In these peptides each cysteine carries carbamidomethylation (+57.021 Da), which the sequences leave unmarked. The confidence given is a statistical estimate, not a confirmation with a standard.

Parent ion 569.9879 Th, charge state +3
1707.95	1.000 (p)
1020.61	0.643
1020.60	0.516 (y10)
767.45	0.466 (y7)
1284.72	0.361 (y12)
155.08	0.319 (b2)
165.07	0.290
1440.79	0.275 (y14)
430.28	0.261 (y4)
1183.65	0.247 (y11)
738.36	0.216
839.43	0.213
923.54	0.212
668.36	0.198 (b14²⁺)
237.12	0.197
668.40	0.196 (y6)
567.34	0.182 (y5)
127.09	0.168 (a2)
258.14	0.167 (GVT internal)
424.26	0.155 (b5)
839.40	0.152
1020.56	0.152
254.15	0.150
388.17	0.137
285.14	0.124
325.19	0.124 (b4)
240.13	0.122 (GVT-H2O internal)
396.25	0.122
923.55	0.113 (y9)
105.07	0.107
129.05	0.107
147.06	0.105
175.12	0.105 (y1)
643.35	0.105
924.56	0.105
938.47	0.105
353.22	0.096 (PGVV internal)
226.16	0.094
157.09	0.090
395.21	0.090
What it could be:
1) GPLGVTYPGVVTHGVVR, 99%
Calculated mass: 1706.9468 Da
Mass error: -2.9 ppm
Matched intensity: 59%
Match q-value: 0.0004
Stretches of unproven order: G1-P2, G9-V10

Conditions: Protease used: trypsin. Spectra were acquired on TripleTOF 5600.